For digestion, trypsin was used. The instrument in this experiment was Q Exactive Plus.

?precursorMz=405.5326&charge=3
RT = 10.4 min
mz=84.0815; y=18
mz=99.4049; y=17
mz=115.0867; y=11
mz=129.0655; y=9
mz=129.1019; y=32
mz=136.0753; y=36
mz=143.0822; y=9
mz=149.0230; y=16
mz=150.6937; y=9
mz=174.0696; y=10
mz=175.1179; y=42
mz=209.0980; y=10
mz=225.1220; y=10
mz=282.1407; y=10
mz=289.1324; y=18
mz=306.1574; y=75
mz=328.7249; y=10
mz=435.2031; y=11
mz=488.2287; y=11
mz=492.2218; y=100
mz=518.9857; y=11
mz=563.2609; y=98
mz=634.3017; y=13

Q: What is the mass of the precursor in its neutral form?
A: Neutral mass: 1213.576 Da; formula: (m/z − 1.00728) × 3.

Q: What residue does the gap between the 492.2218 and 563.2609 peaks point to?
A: The residue mass of alanine (A) is 71.0371, which matches the gap of 71.0391.

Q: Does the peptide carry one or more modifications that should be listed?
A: No, there is none to report.

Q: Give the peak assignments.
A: y1 +R 175.1179 | y2 +M 306.1574 | y3 +E 435.2031 | y4 +G 492.2218 | y5 +A 563.2609 | y6 +A 634.3017 | y2-17 289.1324 | y3-18^2+ 209.0980 | b5-18^2+ 282.1407 | AA-28 internal 115.0867 | AG internal 129.0655 | AA internal 143.0822 | imm K-17 84.0815 | imm Y 136.0753

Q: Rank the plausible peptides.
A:
1) SKYTTAAGEMR (prob. 0.98)

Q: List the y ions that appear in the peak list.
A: y1, y2, y3, y4, y5 and y6.